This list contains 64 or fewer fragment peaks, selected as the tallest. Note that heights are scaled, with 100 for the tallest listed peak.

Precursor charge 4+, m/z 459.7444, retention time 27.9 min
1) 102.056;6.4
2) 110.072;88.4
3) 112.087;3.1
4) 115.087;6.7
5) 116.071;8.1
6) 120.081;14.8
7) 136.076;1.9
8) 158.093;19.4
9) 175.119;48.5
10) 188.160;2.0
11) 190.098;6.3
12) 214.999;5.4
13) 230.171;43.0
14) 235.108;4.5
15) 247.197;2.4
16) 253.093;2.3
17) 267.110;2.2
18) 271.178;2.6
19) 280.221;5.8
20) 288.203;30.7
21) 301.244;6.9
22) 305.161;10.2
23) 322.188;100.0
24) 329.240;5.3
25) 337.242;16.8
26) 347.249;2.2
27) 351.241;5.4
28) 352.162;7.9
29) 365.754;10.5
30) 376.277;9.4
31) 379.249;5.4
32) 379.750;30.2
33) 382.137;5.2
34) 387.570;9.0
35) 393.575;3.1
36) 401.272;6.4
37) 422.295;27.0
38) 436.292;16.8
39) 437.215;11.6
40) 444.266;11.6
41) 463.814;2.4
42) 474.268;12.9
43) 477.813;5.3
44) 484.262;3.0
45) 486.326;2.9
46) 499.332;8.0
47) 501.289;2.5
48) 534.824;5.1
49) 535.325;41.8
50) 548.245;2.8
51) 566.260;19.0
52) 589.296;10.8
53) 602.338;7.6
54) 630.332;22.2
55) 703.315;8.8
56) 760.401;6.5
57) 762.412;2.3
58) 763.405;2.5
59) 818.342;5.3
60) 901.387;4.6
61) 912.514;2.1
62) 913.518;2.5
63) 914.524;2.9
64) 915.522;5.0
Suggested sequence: [TMT6plex]-K[TMT6plex]NGLM[Oxidation]DHEDFR - confident, 99%
PTMs: a TMT 6/10/11-plex tag on the N-terminus, a TMT 6/10/11-plex tag on K1 and oxidation on M5
Chemical formula: C73[13C]8H128N20[15N]2O24S
Error: +4.5 ppm
Intensity explained: 58%
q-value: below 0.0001
From protein: Alpha-actinin-2 (Actn2, Q9JI91)
Location: 769-779
Precursor neutral mass: 1834.948 Da
Fragment annotation: 322.188 y2, 110.072 immonium H, 175.119 y1, 230.171 whole tag, 379.750 b3++, 158.093 y1-NH3, 566.260 y4, 436.292 b4++, 120.081 immonium F, 437.215 y3, 305.161 y2-NH3, 703.315 y5, 352.162 y5++, 102.056 immonium E, 351.241 b2++, 818.342 y6, 382.137 internal DHE, 901.387 y7-CH4SO, 235.108 y5+++, 112.087 immonium R-NH3, 548.245 y4-H2O, 253.093 internal DH, 267.110 internal HE

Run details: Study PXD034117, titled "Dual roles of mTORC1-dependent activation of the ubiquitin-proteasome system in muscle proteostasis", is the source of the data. Sample: Mus musculus. Recorded for this sample: material: skeletal muscle. Proteins were proteolysed with trypsin. Data were collected on Q Exactive HF.